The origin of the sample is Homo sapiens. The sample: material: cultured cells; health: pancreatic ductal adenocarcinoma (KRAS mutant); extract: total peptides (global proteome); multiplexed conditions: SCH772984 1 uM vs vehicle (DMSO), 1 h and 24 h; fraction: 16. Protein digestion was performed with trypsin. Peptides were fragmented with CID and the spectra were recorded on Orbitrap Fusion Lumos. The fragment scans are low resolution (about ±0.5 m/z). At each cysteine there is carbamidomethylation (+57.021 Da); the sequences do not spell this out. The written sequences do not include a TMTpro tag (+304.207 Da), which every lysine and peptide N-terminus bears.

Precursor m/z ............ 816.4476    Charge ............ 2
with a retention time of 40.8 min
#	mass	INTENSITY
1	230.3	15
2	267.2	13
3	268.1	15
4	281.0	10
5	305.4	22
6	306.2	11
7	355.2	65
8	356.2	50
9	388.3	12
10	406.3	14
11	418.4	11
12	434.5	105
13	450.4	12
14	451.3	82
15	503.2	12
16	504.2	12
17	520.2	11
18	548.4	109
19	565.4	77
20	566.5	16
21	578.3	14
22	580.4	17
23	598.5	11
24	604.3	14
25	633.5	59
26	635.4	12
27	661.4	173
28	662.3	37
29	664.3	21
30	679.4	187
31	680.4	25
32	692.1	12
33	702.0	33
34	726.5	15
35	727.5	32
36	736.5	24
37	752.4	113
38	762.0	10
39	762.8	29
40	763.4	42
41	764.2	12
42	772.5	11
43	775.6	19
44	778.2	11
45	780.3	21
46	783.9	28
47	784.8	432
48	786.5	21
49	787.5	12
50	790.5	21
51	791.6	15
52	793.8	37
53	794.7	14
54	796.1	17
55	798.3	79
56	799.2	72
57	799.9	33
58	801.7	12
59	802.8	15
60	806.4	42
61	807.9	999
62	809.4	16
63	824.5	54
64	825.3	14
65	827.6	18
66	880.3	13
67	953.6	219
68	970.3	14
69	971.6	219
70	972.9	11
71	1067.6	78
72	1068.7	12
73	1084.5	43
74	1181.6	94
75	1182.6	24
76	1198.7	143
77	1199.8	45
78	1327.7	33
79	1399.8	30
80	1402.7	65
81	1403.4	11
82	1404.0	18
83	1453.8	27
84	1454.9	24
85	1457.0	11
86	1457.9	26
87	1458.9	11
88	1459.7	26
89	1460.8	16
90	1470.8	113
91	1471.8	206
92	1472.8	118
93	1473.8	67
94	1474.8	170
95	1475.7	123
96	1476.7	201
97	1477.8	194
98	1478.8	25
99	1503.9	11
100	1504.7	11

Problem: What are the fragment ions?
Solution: 451.3: y1 +K; 565.4: y2 +N; 679.4: y3 +N; 971.6: y5 +YE; 1084.5: y6 +I; 1198.7: y7 +N; 661.4: b3 +ENI; 824.5: b4 +Y; 953.6: b5 +E; 1181.6: b7 +NN; 790.5: y4-H2O; 633.5: a3; 548.4: b2 or y2-NH3; 566.5: y2 13C; 662.3: b3 13C; 680.4: y3 13C; 825.3: b4 13C; 1182.6: b7 13C; 1199.8: y7 13C

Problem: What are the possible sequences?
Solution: ENIYENNK [very high, 99%]

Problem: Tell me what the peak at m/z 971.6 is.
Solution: The peak at m/z 971.6 is assigned to y5, which represents the last 5 residues (YENNK), charge 1+.

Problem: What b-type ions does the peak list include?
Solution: b3, b4, b5 and b7.

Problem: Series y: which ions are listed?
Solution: y1, y2, y3, y5, y6 and y7.